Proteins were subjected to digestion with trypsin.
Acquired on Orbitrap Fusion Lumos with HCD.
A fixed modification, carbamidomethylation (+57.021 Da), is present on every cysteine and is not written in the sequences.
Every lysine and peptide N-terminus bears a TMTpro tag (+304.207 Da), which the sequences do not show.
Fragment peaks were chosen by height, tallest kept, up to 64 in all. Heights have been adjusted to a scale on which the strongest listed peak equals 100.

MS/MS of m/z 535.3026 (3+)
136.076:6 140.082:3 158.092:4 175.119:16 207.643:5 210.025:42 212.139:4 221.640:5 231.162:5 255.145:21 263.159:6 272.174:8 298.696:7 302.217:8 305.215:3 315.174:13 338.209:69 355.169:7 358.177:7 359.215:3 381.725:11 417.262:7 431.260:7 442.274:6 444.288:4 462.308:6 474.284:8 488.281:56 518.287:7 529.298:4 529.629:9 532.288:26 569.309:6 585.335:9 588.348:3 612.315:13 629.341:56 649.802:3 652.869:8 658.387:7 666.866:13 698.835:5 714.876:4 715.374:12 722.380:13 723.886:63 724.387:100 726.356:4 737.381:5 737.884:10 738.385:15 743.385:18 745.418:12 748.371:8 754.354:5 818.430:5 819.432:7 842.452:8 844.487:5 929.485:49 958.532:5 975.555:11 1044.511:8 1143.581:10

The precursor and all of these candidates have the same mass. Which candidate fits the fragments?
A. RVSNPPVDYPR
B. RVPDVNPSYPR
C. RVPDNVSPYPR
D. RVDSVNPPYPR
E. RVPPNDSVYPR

D. b and y ions matched: 7 for A, 7 for B, 8 for C, 18 for D and 7 for E.

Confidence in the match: 0.99
Fragment ions: y(1) 175.119, y(2) 272.174, y(4) 532.288, y(5) 629.341, y(5)^2 315.174, y(6) 743.385, y(7) 842.452, y(8) 929.485, y(9) 1044.511, y(10) 1143.581, b(1)^2 231.162, b(3)^2 338.209, b(4)^2 381.725, b(5)^2 431.260, b(6) 975.555, b(6)^2 488.281, b(8)^2 585.335, b(9)^2 666.866, y(1)-NH3 158.092, y(2)-NH3 255.145, y(5)-NH3 612.315, y(6)-NH3 726.356, b(3)-NH3 658.387, b(4)-NH3 745.418, b(5)-NH3 844.487, b(6)-NH3 958.532, precursor-H2O^3 529.298, precursor-NH3^3 529.629, PPY internal 358.177, Imm-Y 136.076, intact tag 305.215